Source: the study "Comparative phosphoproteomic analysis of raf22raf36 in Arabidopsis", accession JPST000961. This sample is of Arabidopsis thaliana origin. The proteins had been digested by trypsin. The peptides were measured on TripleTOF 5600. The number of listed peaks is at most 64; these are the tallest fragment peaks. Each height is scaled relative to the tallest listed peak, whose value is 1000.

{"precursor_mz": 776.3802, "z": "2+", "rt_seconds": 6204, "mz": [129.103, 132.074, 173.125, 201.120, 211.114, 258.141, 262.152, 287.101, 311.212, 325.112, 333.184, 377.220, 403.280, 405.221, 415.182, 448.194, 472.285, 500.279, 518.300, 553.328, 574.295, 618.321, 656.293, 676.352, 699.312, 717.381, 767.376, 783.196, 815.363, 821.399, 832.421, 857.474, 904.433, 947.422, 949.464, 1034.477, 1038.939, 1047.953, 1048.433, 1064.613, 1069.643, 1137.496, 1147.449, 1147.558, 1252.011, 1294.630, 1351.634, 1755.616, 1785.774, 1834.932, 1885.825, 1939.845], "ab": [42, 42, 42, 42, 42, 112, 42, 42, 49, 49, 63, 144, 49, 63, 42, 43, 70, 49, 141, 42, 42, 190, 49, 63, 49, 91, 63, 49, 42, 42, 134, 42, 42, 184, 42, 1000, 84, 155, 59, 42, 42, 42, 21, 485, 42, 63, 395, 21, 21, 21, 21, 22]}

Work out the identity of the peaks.
333.184 y3 +ADK, 618.321 y6 +GLD, 717.381 y7 +V, 832.421 y8 +D, 947.422 y9 +D, 1034.477 y10 +S, 1147.558 y11 +I, 1294.630 y12 +F, 1351.634 y13 +G, 201.120 b2 +SI, 258.141 b3 +G, 405.221 b4 +F, 518.300 b5 +I, 129.103 y1-H2O, 815.363 y8-NH3, 500.279 b5-H2O, 377.220 a4, 767.376 parent-H2O++

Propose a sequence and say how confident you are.
1. SIGFISDDVGLDADK, 99%

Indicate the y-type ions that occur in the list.
y3, y6, y7, y8, y9, y10, y11, y12 and y13.

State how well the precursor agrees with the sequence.
The calculated m/z comes out at 776.3805, for an error of -0.4 ppm.

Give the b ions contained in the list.
b2, b3, b4 and b5.

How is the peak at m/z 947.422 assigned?
Ion y9 is the peak at m/z 947.422: the last 9 residues (DDVGLDADK), charge 1+.